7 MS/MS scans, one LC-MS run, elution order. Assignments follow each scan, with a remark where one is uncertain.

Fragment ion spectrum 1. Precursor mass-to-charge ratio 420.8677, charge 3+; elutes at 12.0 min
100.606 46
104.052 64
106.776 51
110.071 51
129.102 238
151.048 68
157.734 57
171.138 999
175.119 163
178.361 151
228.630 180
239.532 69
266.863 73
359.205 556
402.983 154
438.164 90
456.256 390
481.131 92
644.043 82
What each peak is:
y1	175.119
y4	456.256
y4++	228.630
b3	359.205
imm M	104.052
Shortlist:
1. MKVESDDPPSR	0.90
Mods: none; Calculated monoisotopic mass: 1259.5816 Da; Protein match: Cell division protein ZipA (zipA, Q9KTD2)

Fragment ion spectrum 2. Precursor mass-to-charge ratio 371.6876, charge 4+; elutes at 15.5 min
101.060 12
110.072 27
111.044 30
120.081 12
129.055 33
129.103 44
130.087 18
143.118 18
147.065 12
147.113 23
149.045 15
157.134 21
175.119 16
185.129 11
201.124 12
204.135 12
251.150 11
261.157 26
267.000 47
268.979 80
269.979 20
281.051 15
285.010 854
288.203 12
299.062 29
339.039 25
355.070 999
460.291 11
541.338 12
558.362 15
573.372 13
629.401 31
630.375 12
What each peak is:
y1	147.113
y2	204.135
y3	261.157
y1-H2O	129.103
y1-NH3	130.087
imm H	110.072
Shortlist:
1. GGLHSWDKDINGGK	0.60
2. something unlisted	0.40

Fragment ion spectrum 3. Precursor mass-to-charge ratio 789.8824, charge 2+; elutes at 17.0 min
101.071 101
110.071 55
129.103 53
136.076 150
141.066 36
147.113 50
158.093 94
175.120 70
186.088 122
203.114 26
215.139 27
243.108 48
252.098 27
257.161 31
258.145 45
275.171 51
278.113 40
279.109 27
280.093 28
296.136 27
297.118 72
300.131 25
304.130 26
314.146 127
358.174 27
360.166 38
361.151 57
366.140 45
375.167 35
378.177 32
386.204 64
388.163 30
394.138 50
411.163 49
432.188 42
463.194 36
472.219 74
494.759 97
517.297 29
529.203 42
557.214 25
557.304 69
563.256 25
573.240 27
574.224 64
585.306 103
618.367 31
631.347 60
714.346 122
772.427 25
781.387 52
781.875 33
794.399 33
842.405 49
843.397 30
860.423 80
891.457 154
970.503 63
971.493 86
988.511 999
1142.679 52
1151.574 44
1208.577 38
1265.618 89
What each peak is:
y1	147.113
y2	275.171
y4	517.297
y5	631.347
y6	794.399
y7	891.457
y8	988.511
y8++	494.759
y9	1151.574
y11	1265.618
b2	186.088
b3	314.146
y1-H2O	129.103
y2-H2O	257.161
y2-NH3	258.145
y3-H2O	386.204
y8-H2O	970.503
y8-NH3	971.493
b3-H2O	296.136
b3-NH3	297.118
b5-NH3	411.163
b6-H2O	573.240
b6-NH3	574.224
a2	158.093
internal-QGG	243.108
internal-YN	278.113
internal-YPP	358.174
internal-PYN	375.167
internal-PPYN	472.219
internal-PPYNI	585.306
internal-PPYNIE	714.346
imm Q	101.071
imm Y	136.076
Shortlist:
1. NAQGGYPPYNIEQK	0.99
Mods: none; Calculated monoisotopic mass: 1577.7474 Da; Protein match: 16 kDa heat shock protein A (VC_0018, Q9KVX0)

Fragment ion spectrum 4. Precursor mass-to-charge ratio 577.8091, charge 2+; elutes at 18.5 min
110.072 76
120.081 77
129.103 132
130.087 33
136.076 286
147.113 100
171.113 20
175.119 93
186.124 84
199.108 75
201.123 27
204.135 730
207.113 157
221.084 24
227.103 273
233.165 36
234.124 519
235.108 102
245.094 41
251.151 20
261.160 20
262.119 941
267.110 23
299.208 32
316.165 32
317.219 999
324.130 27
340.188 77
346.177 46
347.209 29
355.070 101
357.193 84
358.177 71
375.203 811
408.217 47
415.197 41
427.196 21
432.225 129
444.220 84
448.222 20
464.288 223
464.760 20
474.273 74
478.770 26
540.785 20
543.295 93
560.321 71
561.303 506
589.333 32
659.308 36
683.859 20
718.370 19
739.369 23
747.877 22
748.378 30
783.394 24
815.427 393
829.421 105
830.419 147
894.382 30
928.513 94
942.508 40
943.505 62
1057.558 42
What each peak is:
y1	175.119
y5	589.333
y6	718.370
y7	815.427
y7++	408.217
y8	928.513
y8++	464.760
y9	1057.558
b2	227.103
b3	340.188
a2	199.108
Shortlist:
1. PELPEVEVSR	0.90
Mods: none; Calculated monoisotopic mass: 1153.5979 Da; Protein match: Formamidopyrimidine-DNA glycosylase (mutM, Q9KVC5)
Apparently also in the isolation window: YAEVADHLGLSQPGDR [z=3] - b2 235.108, y4 444.220, y6 659.308, y8 829.421, y9 942.508

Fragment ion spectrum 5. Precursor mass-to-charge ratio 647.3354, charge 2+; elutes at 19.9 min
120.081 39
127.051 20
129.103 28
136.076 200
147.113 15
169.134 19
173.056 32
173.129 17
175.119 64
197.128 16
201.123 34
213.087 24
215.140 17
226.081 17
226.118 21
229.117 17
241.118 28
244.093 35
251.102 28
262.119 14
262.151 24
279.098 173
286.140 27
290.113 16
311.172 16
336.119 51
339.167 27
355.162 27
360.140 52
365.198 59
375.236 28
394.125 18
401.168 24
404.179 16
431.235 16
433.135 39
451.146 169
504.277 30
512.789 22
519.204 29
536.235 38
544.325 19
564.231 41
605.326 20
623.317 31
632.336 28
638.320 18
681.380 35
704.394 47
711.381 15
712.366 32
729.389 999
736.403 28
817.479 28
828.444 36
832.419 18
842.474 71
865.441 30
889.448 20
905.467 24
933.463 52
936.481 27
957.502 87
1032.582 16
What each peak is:
y1	175.119
y4	431.235
y5	544.325
y6	681.380
y7	828.444
y9++	512.789
y9-NH3++	504.277
imm F	120.081
Shortlist:
1. (pyro)-QSAPVFHIQAGR	0.90
Mods: cyclisation to pyroglutamate on the N-terminus; Calculated monoisotopic mass: 1292.6626 Da; Protein match: Peptidoglycan binding protein CsiV (VC_1887, Q9KQW1)
Apparently also in the isolation window: GDYDIPQELSR [z=2] - b2 173.056, y2 262.151, b3 336.119, y3 375.236, b4 451.146, b5 564.231, y5 632.336, y6 729.389, y7 842.474, y8 957.502

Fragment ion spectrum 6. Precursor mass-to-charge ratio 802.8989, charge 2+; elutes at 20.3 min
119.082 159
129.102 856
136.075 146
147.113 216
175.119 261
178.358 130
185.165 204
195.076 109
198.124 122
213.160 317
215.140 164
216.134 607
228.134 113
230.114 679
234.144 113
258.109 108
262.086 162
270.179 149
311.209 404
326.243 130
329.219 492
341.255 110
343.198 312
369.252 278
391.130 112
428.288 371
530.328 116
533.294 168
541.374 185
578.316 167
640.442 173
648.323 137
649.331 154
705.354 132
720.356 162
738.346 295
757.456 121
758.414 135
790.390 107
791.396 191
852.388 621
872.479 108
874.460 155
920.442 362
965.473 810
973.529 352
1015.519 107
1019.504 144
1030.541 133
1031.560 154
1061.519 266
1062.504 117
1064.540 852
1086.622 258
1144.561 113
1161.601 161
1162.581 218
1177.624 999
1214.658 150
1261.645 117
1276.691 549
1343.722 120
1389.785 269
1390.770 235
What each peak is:
y1	175.119
y4	530.328
y6	757.456
y7	872.479
y8	973.529
y9	1086.622
y10	1214.658
y11	1343.722
b2	262.086
b3	391.130
Shortlist:
1. M(ox)NEQLTDQVLIER	0.90
Mods: oxidation on M1; Calculated monoisotopic mass: 1603.7876 Da; Protein match: RNA polymerase sigma-E factor (VC_2467, Q9KPA6)
Apparently also in the isolation window: SKLVLVLNC(cam)GSSSLK [z=2] - y1 147.113, b2 216.134, b3 329.219, b4 428.288, b5 541.374, y6 578.316, b6 640.442, y7 738.346, y8 852.388, y9 965.473, y10 1064.540, y11 1177.624, y12 1276.691, y13 1389.785

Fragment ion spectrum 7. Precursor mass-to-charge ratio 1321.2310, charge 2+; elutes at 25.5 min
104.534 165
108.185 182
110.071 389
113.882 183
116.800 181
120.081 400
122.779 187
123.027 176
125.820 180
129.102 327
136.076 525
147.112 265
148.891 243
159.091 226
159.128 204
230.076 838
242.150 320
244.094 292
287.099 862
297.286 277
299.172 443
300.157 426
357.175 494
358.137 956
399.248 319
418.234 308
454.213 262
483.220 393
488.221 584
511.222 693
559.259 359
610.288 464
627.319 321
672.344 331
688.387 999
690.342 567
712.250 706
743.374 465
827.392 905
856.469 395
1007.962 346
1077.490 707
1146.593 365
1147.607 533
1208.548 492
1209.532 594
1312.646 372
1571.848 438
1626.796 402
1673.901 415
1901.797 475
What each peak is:
y1	147.112
y6	688.387
y10	1146.593
y15	1571.848
b5	559.259
b6	672.344
b7	743.374
b8	856.469
y1-H2O	129.102
Shortlist:
1. AMLQDIAILTGGVVISEEIGLELEK	0.90
Mods: none; Calculated monoisotopic mass: 2640.4296 Da; Protein match: Chaperonin GroEL 1 (groEL1, Q9KNR7)

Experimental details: The sample originates from Vibrio cholerae O1 biovar El Tor str. N16961. Membrane fractions of Vibrio cholerae wild type, a glpG deletion mutant and an rssP insertion mutant were compared by label-free proteomics. The aim was to find proteins that need the rhomboid proteases GlpG or RssP for membrane localization. The sample: strain: N16961; material: membrane fraction; fraction: gel band 10. Protease used: trypsin. Mass spectrometer used: Orbitrap Fusion Lumos.